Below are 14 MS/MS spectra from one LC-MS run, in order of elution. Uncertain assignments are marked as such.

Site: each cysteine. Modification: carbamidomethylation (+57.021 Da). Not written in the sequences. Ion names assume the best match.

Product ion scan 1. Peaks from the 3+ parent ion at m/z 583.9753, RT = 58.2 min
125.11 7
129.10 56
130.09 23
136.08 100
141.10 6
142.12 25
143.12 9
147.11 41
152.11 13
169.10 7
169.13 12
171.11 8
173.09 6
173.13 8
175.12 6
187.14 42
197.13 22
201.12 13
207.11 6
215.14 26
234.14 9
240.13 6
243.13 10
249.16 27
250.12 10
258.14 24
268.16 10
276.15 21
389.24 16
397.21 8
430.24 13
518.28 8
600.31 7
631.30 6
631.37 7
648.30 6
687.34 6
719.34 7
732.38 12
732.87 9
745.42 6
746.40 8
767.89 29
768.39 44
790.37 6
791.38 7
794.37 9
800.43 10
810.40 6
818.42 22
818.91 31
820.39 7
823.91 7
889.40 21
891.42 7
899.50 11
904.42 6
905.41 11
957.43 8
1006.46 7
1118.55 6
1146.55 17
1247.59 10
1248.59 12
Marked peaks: 147.11 -> y1 | 276.15 -> y2 | 389.24 -> y3 | 518.28 -> y4 | 631.37 -> y5 | 732.38 -> y12(2+) | 767.89 -> y13(2+) | 818.42 -> y14(2+) | 215.14 -> b2 | 1118.55 -> b10 | 129.10 -> y1-H2O | 130.09 -> y1-NH3 | 258.14 -> y2-H2O | 197.13 -> b2-H2O | 268.16 -> b3-H2O | 187.14 -> a2 | 173.09 -> int. TA | 243.13 -> int. LE | 136.08 -> immonium Y | 768.39 -> y13(2+) iso1 | 818.91 -> y14(2+) iso1
Call: LTAYREQAANLEIEK with an M+1 precursor
ID confidence: 90%
Could also be: LTAYREQAAN[Deamidated]LEIEK, 5%
Either deamidation, or the instrument picked a heavier isotope.
Formula: C76H125N21O26

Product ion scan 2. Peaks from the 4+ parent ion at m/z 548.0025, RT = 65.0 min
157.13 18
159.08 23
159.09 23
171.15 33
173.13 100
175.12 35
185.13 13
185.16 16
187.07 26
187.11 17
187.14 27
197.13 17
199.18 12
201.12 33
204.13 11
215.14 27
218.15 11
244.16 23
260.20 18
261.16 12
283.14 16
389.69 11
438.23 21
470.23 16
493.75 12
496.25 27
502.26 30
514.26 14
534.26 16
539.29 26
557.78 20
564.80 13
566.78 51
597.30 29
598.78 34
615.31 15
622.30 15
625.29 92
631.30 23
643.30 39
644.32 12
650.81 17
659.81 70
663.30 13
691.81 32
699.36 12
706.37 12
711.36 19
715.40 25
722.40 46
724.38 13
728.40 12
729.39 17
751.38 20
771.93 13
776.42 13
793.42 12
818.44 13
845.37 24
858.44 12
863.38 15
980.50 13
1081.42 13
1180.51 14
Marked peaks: 175.12 -> y1 | 470.23 -> y6(2+) | 534.26 -> y7(2+) | 598.78 -> y8(2+) | 663.30 -> y9(2+) | 691.81 -> y10(2+) | 514.26 -> b4 | 643.30 -> b5 | 863.38 -> b7 | 438.23 -> y6-CH4SO(2+) | 502.26 -> y7-CH4SO(2+) | 566.78 -> y8-CH4SO(2+) | 631.30 -> y9-CH4SO(2+) | 659.81 -> y10-CH4SO(2+) | 496.25 -> b4-H2O | 625.29 -> b5-H2O | 845.37 -> b7-H2O | 215.14 -> a2 | 615.31 -> a5 | 159.09 -> immonium W
Call: EIRDEYGEEQFM[Oxidation]QWRR with an M+1 precursor
ID confidence: 95%
Formula: C94H138N28O31S

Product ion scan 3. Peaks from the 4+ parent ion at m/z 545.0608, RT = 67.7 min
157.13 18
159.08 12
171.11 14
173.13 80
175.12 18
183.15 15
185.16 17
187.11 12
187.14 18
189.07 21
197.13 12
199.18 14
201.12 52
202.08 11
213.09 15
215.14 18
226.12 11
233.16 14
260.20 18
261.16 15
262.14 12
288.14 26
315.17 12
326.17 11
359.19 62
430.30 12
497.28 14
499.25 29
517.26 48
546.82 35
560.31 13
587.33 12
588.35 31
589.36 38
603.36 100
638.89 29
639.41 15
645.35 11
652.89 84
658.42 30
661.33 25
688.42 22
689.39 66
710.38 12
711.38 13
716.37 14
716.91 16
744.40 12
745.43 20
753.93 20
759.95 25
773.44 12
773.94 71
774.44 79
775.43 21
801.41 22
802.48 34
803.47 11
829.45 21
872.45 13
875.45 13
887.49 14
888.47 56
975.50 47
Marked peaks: 262.14 -> y2 | 359.19 -> y3 | 517.26 -> y5 | 801.41 -> y9 | 872.45 -> y10 | 497.28 -> b8(2+) | 546.82 -> b9(2+) | 603.36 -> b10(2+) | 652.89 -> b11(2+) | 688.42 -> b12(2+) | 745.43 -> b14(2+) | 773.94 -> b15(2+) | 499.25 -> y5-H2O | 215.14 -> a2
Call: ELRQRPNVVIVAGGGIGTPDK with an M+1 precursor
ID confidence: 99%
Formula: C94H162N30O29

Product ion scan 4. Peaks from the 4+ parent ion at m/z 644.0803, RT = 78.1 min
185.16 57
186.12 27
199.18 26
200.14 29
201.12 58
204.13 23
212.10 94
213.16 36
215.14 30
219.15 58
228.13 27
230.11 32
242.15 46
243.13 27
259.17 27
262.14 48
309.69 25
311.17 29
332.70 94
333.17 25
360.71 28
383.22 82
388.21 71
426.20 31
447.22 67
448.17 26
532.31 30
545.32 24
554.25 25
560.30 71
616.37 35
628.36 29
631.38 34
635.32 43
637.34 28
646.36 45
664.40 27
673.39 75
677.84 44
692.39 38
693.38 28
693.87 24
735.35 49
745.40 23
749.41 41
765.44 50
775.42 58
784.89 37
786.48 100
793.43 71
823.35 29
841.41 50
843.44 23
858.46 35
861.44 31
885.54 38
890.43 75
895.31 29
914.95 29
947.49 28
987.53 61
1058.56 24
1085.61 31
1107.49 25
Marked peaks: 262.14 -> y2 | 333.17 -> y3 | 447.22 -> y4 | 560.30 -> y5 | 673.39 -> y6 | 786.48 -> y7 | 885.54 -> y8 | 677.84 -> y12(2+) | 735.35 -> y13(2+) | 784.89 -> y14(2+) | 890.43 -> y16(2+) | 545.32 -> b4 | 692.39 -> b5 | 793.43 -> b6 | 775.42 -> b6-H2O | 388.21 -> b6-H2O(2+) | 765.44 -> a6 | 311.17 -> int. PNV | 426.20 -> int. PNVD
Call: RKPYFTPNVDCGDHVIIINADK with an M+1 precursor
ID confidence: 98%
Formula: C114H178N32O34S

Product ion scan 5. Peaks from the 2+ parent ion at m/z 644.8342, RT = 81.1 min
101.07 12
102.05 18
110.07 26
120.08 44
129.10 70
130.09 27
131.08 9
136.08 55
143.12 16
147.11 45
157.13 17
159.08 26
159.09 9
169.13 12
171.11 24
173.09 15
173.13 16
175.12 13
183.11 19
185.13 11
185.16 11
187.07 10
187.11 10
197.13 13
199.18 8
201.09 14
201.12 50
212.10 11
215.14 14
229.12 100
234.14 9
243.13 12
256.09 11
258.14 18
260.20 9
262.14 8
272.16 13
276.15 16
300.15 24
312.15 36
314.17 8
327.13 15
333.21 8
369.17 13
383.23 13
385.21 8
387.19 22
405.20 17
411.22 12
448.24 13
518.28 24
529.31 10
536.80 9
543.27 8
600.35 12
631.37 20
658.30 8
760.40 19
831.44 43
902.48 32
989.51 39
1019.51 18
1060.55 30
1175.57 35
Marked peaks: 147.11 -> y1 | 276.15 -> y2 | 518.28 -> y4 | 631.37 -> y5 | 760.40 -> y6 | 831.44 -> y7 | 902.48 -> y8 | 989.51 -> y9 | 1060.55 -> y10 | 1175.57 -> y11 | 229.12 -> b2 | 300.15 -> b3 | 387.19 -> b4 | 658.30 -> b7 | 129.10 -> y1-H2O | 130.09 -> y1-NH3 | 258.14 -> y2-H2O | 369.17 -> b4-H2O | 201.12 -> a2 | 272.16 -> a3 | 131.08 -> int. AS-CO | 159.08 -> int. AS | 173.09 -> int. AE-CO | 187.07 -> int. DA | 201.09 -> int. AE | 215.14 -> int. EL-CO | 243.13 -> int. EL | 314.17 -> int. AEL | 385.21 -> int. AAEL | 102.05 -> immonium E
Call: IDASAAELVE[Methyl]EK
ID confidence: 45%

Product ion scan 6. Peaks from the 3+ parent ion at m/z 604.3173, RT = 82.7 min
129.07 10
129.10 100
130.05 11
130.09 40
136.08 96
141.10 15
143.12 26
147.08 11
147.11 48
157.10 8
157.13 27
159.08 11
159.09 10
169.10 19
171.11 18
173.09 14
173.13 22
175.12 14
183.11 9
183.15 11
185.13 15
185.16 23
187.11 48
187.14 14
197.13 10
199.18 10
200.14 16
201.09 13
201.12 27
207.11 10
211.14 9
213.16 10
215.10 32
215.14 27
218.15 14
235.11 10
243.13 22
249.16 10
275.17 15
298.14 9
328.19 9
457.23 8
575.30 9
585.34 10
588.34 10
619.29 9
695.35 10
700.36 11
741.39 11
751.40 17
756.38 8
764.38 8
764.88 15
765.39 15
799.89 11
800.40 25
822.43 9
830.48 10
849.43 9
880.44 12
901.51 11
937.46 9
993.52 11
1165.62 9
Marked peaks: 147.11 -> y1 | 218.15 -> y2 | 830.48 -> y7 | 901.51 -> y8 | 1165.62 -> y10 | 700.36 -> y12(2+) | 764.88 -> y13(2+) | 800.40 -> y14(2+) | 211.14 -> b2 | 129.10 -> y1-H2O | 130.09 -> y1-NH3 | 200.14 -> y2-H2O | 201.12 -> y2-NH3 | 585.34 -> y5-NH3 | 756.38 -> y13-NH3(2+) | 183.15 -> a2 | 298.14 -> int. PAE | 136.08 -> immonium Y | 765.39 -> y13(2+) iso1
Call: LPAEAYTYAIDREVAK with an M+1 precursor
ID confidence: 99%
Formula: C82H128N20O26

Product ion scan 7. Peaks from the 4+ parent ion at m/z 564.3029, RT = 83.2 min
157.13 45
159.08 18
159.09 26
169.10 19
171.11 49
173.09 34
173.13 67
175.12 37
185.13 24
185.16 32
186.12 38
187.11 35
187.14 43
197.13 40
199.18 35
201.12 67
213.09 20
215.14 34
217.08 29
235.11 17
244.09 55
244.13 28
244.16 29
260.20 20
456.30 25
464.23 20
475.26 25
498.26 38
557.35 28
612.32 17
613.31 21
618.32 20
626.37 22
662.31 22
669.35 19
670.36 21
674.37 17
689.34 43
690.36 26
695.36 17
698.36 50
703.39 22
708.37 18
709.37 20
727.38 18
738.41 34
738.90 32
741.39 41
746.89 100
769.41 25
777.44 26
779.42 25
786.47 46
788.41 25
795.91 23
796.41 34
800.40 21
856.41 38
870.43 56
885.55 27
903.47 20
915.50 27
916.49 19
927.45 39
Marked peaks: 670.36 -> y6 | 741.39 -> y7 | 856.41 -> y8 | 927.45 -> y9 | 464.23 -> y9(2+) | 626.37 -> b6 | 903.47 -> b18(2+) | 186.12 -> y2-H2O | 187.11 -> y2-NH3 | 746.89 -> b15-H2O(2+)
Call: LRAGIDNEITAAVADASHELGK with an M+3 precursor
ID confidence: 50%
Could also be: LRAGIDN[Deamidated]EITAAVADASHELGK with an M+2 precursor, 15%; RSVITPDFLGHTFAVHDGRK with an M+1 precursor, 10%

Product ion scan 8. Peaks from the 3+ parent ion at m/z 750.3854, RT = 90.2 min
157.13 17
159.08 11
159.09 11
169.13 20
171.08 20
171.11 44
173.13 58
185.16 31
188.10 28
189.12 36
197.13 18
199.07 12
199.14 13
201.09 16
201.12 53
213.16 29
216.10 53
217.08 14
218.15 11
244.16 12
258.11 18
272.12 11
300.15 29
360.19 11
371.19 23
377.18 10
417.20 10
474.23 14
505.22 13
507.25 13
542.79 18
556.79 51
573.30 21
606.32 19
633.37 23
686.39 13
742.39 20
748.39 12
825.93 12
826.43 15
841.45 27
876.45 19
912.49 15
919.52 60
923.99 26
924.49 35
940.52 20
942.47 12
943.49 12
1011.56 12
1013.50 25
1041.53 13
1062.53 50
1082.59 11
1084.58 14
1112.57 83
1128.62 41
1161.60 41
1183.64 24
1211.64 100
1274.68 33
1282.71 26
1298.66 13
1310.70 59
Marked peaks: 633.37 -> y5 | 748.39 -> y6 | 876.45 -> y7 | 1062.53 -> y8 | 1161.60 -> y9 | 1274.68 -> y10 | 825.93 -> y13(2+) | 923.99 -> y15(2+) | 216.10 -> b2 | 199.07 -> b2-NH3 | 188.10 -> a2 | 159.09 -> immonium W | 826.43 -> y13(2+) iso1 | 924.49 -> y15(2+) iso1
Call: NTGEPVYNVIVWQDTRTQK with an M+1 precursor
ID confidence: 98%
Formula: C99H154N28O32

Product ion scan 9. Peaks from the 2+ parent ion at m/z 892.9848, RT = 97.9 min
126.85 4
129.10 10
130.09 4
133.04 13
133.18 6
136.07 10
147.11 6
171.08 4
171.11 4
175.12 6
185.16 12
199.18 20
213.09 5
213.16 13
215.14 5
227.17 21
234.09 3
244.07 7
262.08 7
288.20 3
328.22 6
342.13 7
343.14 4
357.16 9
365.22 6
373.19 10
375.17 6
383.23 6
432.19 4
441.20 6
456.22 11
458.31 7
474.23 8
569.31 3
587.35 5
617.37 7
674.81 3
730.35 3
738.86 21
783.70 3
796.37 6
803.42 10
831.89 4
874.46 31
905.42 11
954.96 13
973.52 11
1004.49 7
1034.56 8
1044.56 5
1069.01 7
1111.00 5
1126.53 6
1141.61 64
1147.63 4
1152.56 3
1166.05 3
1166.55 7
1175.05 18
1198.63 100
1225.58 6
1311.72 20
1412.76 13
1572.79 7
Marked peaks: 175.12 -> y1 | 288.20 -> y2 | 458.31 -> y4 | 587.35 -> y5 | 803.42 -> y7 | 874.46 -> y8 | 973.52 -> y9 | 1044.56 -> y10 | 1141.61 -> y11 | 1198.63 -> y12 | 1311.72 -> y13 | 1412.76 -> y14 | 1572.79 -> y15 | 213.16 -> b2 | 373.19 -> b3 | 474.23 -> b4 | 456.22 -> b4-H2O | 569.31 -> b5-H2O | 185.16 -> a2 | 171.11 -> int. LG | 199.18 -> int. IL-CO | 215.14 -> int. TL | 227.17 -> int. IL | 234.09 -> int. CT-CO | 244.07 -> int. CT-H2O | 262.08 -> int. CT | 357.16 -> int. CTL-H2O | 375.17 -> int. CTL | 432.19 -> int. CTLG | 133.04 -> immonium C(cam)
Call: IVCTLGPAVASQ[Deamidated]EGILR
ID confidence: 98%
Formula: C77H133N21O25S

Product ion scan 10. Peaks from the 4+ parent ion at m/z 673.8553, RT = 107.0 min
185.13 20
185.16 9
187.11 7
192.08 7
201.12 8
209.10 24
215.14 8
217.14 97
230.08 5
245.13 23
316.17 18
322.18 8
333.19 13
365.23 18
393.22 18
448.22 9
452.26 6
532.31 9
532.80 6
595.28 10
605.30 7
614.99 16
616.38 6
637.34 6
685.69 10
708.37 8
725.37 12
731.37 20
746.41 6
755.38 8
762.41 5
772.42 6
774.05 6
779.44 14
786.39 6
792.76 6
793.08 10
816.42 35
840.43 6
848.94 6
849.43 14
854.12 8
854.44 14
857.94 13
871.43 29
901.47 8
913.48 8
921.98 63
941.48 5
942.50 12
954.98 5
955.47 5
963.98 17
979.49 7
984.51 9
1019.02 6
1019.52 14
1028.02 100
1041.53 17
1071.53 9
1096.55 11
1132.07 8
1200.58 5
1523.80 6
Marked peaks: 616.38 -> y5 | 779.44 -> y6 | 942.50 -> y7 | 1071.53 -> y8 | 1200.58 -> y9 | 1523.80 -> y12 | 762.41 -> y12(2+) | 921.98 -> y14(2+) | 614.99 -> y14(3+) | 979.49 -> y15(2+) | 1028.02 -> y16(2+) | 685.69 -> y16(3+) | 1096.55 -> y17(2+) | 731.37 -> y17(3+) | 1132.07 -> y18(2+) | 816.42 -> y20(3+) | 854.12 -> y21(3+) | 245.13 -> b2 | 316.17 -> b3 | 637.34 -> b6 | 849.43 -> b8 | 746.41 -> b13(2+) | 913.48 -> y14-NH3(2+) | 1019.02 -> y16-H2O(2+) | 1019.52 -> y16-NH3(2+) | 217.14 -> a2 | 185.13 -> int. IA | 209.10 -> int. AH | 322.18 -> int. LAH | 393.22 -> int. ALAH
Call: MIALAHPDYRPLLEEYYERALK with an M+1 precursor
ID confidence: 99%
Formula: C124H191N31O34S

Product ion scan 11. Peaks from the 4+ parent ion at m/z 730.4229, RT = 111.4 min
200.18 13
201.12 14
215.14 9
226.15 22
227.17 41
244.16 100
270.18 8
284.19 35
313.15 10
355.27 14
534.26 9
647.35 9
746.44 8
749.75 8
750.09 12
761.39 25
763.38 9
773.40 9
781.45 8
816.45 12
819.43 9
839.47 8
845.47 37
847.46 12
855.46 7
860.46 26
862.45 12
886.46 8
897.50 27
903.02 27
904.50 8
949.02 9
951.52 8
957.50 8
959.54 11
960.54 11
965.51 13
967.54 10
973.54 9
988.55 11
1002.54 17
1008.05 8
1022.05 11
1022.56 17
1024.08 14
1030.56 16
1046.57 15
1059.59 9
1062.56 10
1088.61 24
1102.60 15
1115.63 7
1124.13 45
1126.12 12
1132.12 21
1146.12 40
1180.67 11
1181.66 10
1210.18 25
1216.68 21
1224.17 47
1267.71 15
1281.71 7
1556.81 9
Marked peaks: 244.16 -> y2 | 270.18 -> y5(2+) | 903.02 -> y15(2+) | 967.54 -> y16(2+) | 1024.08 -> y17(2+) | 1088.61 -> y18(2+) | 1124.13 -> y19(2+) | 749.75 -> y19(3+) | 1180.67 -> y20(2+) | 1224.17 -> y21(2+) | 816.45 -> y21(3+) | 1267.71 -> y22(2+) | 845.47 -> y22(3+) | 897.50 -> y24(3+) | 227.17 -> b2 | 284.19 -> b3 | 226.15 -> y2-H2O | 1115.63 -> y19-NH3(2+) | 201.12 -> int. SI | 215.14 -> int. IT | 750.09 -> y19(3+) iso1
Call: LLGVSSIAELEPRHITQLTRYVPVPK with an M+2 precursor
ID confidence: 90%
Formula: C133H222N36O37

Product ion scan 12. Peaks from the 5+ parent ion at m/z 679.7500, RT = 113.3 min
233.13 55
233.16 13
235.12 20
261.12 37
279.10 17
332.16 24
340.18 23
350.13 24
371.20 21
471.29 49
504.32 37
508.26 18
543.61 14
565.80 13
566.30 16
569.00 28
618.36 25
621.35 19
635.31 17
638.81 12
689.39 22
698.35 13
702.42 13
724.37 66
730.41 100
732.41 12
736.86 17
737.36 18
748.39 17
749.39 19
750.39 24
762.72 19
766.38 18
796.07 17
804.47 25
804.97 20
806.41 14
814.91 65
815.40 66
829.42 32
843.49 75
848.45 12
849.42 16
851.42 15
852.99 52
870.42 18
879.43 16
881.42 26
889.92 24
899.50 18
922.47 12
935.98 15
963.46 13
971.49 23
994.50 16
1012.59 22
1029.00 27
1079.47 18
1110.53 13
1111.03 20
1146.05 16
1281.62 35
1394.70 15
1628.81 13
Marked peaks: 371.20 -> y3 | 508.26 -> y4 | 621.35 -> y5 | 750.39 -> y6 | 881.42 -> y7 | 994.50 -> y8 | 1281.62 -> y11 | 1394.70 -> y12 | 766.38 -> y13(2+) | 1628.81 -> y14 | 814.91 -> y14(2+) | 543.61 -> y14(3+) | 879.43 -> y15(2+) | 935.98 -> y16(2+) | 971.49 -> y17(2+) | 1029.00 -> y18(2+) | 1110.53 -> y19(2+) | 1146.05 -> y20(2+) | 504.32 -> b4 | 730.41 -> b6 | 843.49 -> b7 | 870.42 -> y15-H2O(2+) | 702.42 -> a6 | 332.16 -> int. PYA | 340.18 -> int. LPE | 350.13 -> int. AYD | 635.31 -> int. PHISAE | 1111.03 -> y19(2+) iso1
Call: KYVLPELPYAYDALEPHISAEIMELHHSK with an M+1 precursor
ID confidence: 99%
Formula: C157H237N37O45S

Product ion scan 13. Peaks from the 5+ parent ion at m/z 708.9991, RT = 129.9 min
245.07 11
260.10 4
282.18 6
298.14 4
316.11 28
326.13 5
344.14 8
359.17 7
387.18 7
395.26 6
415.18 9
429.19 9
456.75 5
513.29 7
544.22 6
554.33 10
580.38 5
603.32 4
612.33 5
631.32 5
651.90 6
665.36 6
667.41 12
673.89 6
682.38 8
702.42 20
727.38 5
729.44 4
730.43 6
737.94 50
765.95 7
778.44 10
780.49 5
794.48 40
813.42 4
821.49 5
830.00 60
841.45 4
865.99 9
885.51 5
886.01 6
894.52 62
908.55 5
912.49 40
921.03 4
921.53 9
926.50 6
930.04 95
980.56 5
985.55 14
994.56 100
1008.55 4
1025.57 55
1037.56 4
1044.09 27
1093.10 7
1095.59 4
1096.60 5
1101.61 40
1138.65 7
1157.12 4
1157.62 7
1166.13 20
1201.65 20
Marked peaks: 651.90 -> y11(2+) | 702.42 -> y12(2+) | 737.94 -> y13(2+) | 794.48 -> y14(2+) | 830.00 -> y15(2+) | 894.52 -> y16(2+) | 930.04 -> y17(2+) | 994.56 -> y18(2+) | 1044.09 -> y19(2+) | 1101.61 -> y20(2+) | 1166.13 -> y21(2+) | 1201.65 -> y22(2+) | 359.17 -> b3 | 631.32 -> b6 | 841.45 -> b8 | 912.49 -> b9 | 456.75 -> b9(2+) | 1025.57 -> b10 | 513.29 -> b10(2+) | 1138.65 -> b11 | 727.38 -> b14(2+) | 821.49 -> y15-NH3(2+) | 885.51 -> y16-H2O(2+) | 886.01 -> y16-NH3(2+) | 921.03 -> y17-H2O(2+) | 921.53 -> y17-NH3(2+) | 985.55 -> y18-H2O(2+) | 1093.10 -> y20-NH3(2+) | 1157.12 -> y21-H2O(2+) | 1157.62 -> y21-NH3(2+) | 1008.55 -> b10-NH3 | 603.32 -> a6 | 245.07 -> int. ED | 260.10 -> int. MQ | 282.18 -> int. PLA | 316.11 -> int. AED | 326.13 -> int. EDV-H2O | 344.14 -> int. EDV | 395.26 -> int. PLAI | 415.18 -> int. AEDV | 429.19 -> int. IAED
Call: VMQSGKPLAIIAEDVEAEALATLVVNRIRGTFK with an M+1 precursor
ID confidence: 99%
Formula: C157H267N43O47S

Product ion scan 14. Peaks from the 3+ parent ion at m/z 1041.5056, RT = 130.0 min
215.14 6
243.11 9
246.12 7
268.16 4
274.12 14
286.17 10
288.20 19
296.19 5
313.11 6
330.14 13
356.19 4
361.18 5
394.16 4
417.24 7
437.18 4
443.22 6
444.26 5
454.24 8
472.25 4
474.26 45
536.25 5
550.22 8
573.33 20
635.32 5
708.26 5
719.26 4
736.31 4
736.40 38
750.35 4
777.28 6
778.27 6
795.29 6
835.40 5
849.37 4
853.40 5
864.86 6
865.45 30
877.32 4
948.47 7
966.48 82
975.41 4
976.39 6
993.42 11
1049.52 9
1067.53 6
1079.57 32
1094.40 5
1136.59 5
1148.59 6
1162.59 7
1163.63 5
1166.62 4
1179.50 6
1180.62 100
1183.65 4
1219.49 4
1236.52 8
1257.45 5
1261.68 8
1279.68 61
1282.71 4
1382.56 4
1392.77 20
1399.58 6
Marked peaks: 288.20 -> y2 | 417.24 -> y3 | 474.26 -> y4 | 573.33 -> y5 | 736.40 -> y6 | 865.45 -> y7 | 966.48 -> y8 | 1079.57 -> y9 | 1180.62 -> y10 | 1279.68 -> y11 | 1392.77 -> y12 | 286.17 -> b3 | 472.25 -> b4 | 635.32 -> b5 | 993.42 -> b8 | 1179.50 -> b9 | 1236.52 -> b10 | 1399.58 -> b11 | 948.47 -> y8-H2O | 1261.68 -> y11-H2O | 268.16 -> b3-H2O | 454.24 -> b4-H2O | 975.41 -> b8-H2O | 976.39 -> b8-NH3 | 1219.49 -> b10-NH3 | 1382.56 -> b11-NH3 | 444.26 -> a4 | 215.14 -> int. TL | 243.11 -> int. NQ | 246.12 -> int. SW-CO | 274.12 -> int. SW | 330.14 -> int. SNQ | 356.19 -> int. NQL | 394.16 -> int. TEY | 437.18 -> int. SWY | 443.22 -> int. SNQL | 536.25 -> int. VSWY
Call: VVSWYDNEWGYSNQLVTLTEYVGERL with an M+2 precursor
ID confidence: 99%
Formula: C143H206N34O45

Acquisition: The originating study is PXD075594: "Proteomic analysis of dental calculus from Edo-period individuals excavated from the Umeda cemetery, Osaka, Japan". Palaeoproteomic analysis of dental calculus from premodern commoners buried in an urban cemetery, used to identify dietary proteins and assess the accessibility of food items. Calculus from each individual was extracted separately, and EDTA and pellet fractions were analysed by LC-MS/MS alongside bone collagen stable isotope analysis. Conditions of this sample: organism: Homo sapiens; material: dental calculus (archaeological). The proteins were cleaved with trypsin. Fragmentation was carried out by HCD, with Q Exactive Plus as the instrument.